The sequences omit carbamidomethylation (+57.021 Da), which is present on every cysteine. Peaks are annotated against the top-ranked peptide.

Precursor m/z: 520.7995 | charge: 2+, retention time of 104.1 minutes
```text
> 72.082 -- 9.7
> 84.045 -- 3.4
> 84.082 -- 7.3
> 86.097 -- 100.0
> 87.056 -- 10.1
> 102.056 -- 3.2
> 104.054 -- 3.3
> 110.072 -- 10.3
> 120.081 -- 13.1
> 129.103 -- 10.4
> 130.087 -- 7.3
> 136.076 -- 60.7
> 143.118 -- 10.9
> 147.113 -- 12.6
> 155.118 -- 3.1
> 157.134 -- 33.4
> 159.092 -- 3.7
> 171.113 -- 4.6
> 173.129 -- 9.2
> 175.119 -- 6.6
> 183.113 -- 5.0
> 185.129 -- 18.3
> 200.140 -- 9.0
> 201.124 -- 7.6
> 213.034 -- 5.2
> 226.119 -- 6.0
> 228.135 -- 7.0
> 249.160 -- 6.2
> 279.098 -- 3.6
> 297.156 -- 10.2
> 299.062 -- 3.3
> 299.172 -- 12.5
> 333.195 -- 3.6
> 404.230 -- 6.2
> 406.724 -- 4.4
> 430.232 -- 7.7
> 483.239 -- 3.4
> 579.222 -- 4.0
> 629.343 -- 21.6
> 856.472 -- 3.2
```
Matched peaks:
147.11	y1
333.20	y2
404.23	y3
629.34	y5
856.47	y7
185.13	b2
299.17	b3
129.10	y1-H2O
130.09	y1-NH3
157.13	a2
200.14	int. LN-CO
226.12	int. PQ
228.14	int. LN
297.16	int. PQA
483.24	int. PQAW
84.05	imm. Q-NH3
84.08	imm. K-NH3
86.10	imm. L/I
87.06	imm. N
159.09	imm. W
Best match: ALNIPQAWK
Reliability: confident
Modifications: none
Calculated mass: 1039.5815 Da
Error: +2.9 ppm
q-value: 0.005
Protein: Serine carboxypeptidase ctsa-3.1 (ctsa-3.1, P52716)
Organism: Caenorhabditis elegans
Observed mass: 1039.584 Da
Specificity: one end was not made by the enzyme

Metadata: Species in the dataset: Caenorhabditis elegans and Homo sapiens. Protein digestion was performed with trypsin. Instrument and fragmentation method: Q Exactive HF, HCD.